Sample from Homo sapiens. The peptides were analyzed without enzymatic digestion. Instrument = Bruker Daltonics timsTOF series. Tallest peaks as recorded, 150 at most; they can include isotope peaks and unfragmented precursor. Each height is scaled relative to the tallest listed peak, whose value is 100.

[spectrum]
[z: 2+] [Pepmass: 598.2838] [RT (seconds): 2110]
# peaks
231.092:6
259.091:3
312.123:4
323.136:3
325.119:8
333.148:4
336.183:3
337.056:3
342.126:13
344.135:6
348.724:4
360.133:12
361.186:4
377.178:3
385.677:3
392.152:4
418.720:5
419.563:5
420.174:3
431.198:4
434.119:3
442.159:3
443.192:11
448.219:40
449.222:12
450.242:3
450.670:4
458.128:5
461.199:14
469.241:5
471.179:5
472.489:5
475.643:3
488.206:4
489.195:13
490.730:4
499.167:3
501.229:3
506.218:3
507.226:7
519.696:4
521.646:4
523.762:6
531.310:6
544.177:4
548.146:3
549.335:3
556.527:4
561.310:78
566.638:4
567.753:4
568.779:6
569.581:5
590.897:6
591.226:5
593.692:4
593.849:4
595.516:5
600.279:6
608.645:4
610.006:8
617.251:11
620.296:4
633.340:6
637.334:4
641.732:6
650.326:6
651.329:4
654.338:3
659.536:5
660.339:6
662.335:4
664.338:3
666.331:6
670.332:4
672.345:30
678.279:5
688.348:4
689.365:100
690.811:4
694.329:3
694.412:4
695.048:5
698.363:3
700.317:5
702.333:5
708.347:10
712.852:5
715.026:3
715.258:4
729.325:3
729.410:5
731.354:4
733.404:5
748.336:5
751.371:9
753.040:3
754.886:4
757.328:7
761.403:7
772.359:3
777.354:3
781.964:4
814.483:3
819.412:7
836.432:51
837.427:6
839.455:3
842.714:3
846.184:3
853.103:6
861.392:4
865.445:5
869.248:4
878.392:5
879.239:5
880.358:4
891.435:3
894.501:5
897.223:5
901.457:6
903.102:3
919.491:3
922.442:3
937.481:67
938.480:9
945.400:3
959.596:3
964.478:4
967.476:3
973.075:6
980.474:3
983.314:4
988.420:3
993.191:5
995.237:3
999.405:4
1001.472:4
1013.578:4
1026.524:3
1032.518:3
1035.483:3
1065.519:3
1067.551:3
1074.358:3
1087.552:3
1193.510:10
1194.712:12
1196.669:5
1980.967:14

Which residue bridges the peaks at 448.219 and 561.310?
It works out to 113.091, which fits leucine or isoleucine (L/I) (residue mass 113.084).

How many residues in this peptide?
It has 9 residues.

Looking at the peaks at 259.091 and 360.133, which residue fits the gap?
The gap is 101.042, which matches threonine (T), residue mass 101.048.

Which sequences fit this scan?
- EETFQLSRW (99%)

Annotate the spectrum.
231.092 a2+
259.091 b2+
336.183 y5-H2O++
342.126 b3-H2O+
360.133 b3+
361.186 y2+
377.178 int TFQ
418.720 y6++
431.198 y3-NH3+
448.219 y3+
449.222 y3+ isotope
469.241 y7++
489.195 b4-H2O+
506.218 int ETFQ
561.310 y4+
617.251 b5-H2O+
672.345 y5-NH3+
689.365 y5+
748.336 b6+
819.412 y6-NH3+
836.432 y6+
837.427 y6+ isotope
937.481 y7+
938.480 y7+ isotope